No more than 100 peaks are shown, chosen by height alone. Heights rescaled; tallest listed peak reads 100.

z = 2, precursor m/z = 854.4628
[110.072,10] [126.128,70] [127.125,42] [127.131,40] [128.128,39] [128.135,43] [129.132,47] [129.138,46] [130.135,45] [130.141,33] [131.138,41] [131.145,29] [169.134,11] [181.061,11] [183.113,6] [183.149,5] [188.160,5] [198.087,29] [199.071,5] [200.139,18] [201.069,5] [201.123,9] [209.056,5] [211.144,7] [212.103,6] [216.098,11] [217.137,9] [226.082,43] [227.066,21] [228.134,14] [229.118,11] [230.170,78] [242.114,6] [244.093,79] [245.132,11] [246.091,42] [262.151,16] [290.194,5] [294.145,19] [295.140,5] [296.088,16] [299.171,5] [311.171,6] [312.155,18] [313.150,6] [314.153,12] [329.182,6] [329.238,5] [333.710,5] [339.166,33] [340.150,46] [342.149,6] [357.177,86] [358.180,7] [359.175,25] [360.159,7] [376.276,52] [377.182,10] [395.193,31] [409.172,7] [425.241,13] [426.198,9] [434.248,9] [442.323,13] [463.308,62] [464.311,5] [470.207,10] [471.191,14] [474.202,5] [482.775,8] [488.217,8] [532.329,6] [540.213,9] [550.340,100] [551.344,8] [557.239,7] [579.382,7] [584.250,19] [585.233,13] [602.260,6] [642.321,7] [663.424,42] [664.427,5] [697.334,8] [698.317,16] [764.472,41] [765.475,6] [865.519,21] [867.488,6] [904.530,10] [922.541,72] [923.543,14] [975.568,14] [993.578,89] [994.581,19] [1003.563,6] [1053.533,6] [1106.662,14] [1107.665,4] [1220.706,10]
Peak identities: 376.276 y1 +K(tmt), 463.308 y2 +S, 550.340 y3 +S, 663.424 y4 +L, 764.472 y5 +T, 865.519 y6 +T, 922.541 y7 +G, 993.578 y8 +A, 1106.662 y9 +I, 1220.706 y10 +N, 244.093 b2 +QD, 357.177 b3 +L, 488.217 b4 +M, 602.260 b5 +N, 532.329 y3-H2O, 904.530 y7-H2O, 975.568 y8-H2O, 226.082 b2-H2O, 227.066 b2-NH3, 339.166 b3-H2O, 340.150 b3-NH3, 470.207 b4-H2O, 471.191 b4-NH3, 584.250 b5-H2O, 585.233 b5-NH3, 697.334 b6-H2O, 698.317 b6-NH3, 216.098 a2, 329.182 a3, 183.113 int. LS-H2O, 200.139 int. NI-CO, 201.123 int. LS, 217.137 int. LM-CO, 228.134 int. NI, 229.118 int. DL, 245.132 int. LM, 246.091 int. MN, 299.171 int. NIA, 359.175 int. LMN, 360.159 int. DLM, 474.202 int. DLMN, 230.170 tag ion, 126.128 reporter ion, 127.125 reporter ion, 127.131 reporter ion, 128.128 reporter ion, 128.135 reporter ion, 129.132 reporter ion, 129.138 reporter ion, 130.135 reporter ion, 130.141 reporter ion, 131.138 reporter ion, 131.145 reporter ion, 358.180 b3 isotope, 464.311 y2 isotope, 551.344 y3 isotope, 664.427 y4 isotope, 765.475 y5 isotope, 923.543 y7 isotope, 994.581 y8 isotope, 1107.665 y9 isotope
Leading candidate: QDLMNIAGTTLSSK(tmt)
Assignment confidence: 99%
Mods: a TMT 6/10/11-plex tag on K14 | Chemical formula: C69[13C]4H127N18[15N]O25S | Monoisotopic mass: 1706.9076 Da | Error: +2.0 ppm | Cleavages seen: 12 of 13 | Neutral mass: 1706.911 Da | Residues the ladder does not order: Q1-D2

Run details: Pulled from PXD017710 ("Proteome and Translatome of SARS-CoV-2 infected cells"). The specimen is from Homo sapiens. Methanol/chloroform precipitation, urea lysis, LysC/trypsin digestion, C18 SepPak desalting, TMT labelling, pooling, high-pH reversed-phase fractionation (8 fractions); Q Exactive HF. Sample details: run type: fraction series; material: cells; fraction: 8. Protein cleavage by trypsin. MS/MS on Q Exactive HF, fragmentation by HCD.